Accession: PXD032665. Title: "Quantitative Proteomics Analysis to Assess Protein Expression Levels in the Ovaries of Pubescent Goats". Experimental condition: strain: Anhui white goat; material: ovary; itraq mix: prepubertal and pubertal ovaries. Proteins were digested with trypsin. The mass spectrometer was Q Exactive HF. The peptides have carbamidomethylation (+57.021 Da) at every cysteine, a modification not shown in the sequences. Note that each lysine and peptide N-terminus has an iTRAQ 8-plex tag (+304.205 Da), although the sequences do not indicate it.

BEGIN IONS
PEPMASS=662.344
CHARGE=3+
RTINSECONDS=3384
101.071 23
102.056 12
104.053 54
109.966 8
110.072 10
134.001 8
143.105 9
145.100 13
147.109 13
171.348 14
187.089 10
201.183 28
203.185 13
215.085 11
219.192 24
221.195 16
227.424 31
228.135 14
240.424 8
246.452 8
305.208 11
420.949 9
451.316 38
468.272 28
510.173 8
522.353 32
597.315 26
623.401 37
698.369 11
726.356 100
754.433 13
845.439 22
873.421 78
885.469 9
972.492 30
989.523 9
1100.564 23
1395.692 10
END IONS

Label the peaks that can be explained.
{"y1 +K": 451.32, "y2 +A": 522.35, "y3 +T": 623.40, "y4 +M": 754.43, "y5 +M": 885.47, "b1 +Y": 468.27, "b2 +E": 597.32, "b3 +E": 726.36, "b4 +F": 873.42, "b5 +V": 972.49, "b6 +Q": 1100.56, "a3": 698.37, "int VQ": 228.14, "Imm-Q": 101.07, "Imm-E": 102.06, "Imm-M": 104.05, "tag ion": 305.21}

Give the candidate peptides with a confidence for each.
YEEFVQMMTAK
Match confidence: confident, 99%
Next best: none in contention